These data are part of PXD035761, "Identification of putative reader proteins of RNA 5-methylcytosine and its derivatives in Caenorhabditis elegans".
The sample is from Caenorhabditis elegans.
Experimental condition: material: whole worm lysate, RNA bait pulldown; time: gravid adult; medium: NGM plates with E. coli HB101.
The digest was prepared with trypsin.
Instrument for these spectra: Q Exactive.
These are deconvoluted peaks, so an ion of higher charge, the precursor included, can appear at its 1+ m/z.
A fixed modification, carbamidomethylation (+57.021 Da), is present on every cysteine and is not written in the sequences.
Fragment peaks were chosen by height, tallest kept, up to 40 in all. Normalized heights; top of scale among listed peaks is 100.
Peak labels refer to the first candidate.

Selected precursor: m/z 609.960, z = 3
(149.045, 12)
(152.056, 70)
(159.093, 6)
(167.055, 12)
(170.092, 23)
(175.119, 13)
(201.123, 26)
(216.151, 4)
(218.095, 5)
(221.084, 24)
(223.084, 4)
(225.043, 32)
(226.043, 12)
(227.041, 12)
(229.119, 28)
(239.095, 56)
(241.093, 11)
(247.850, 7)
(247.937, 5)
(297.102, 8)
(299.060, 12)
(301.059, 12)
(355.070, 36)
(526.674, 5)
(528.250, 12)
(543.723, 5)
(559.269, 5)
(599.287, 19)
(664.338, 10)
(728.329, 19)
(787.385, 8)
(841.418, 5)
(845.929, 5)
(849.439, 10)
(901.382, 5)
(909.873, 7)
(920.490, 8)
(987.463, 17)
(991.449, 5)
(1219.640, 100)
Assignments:
m/z 528.250: y4
m/z 599.287: y5
m/z 728.329: y6
m/z 841.418: y7
m/z 559.269: b5
m/z 787.385: b7
m/z 987.463: b9
m/z 201.123: y2-NH3
Suggested sequence: KTEAELDAELEAYM[+15.9949]AK
How sure: 90%
PTMs: oxidation on M14 | Elemental formula: C78H126N18O30S | Theoretical neutral mass: 1826.8608 Da | Bond coverage: 6 of 15 | From protein: Chromatin target of PRMT1 protein C-terminal domain-containing protein (aly-3, Q21559) | Taxon: Caenorhabditis elegans | Precursor neutral mass: 1826.858 Da | Residues whose order the peaks leave open: K1-E5, L6-D7, A8-E9, Y13-K16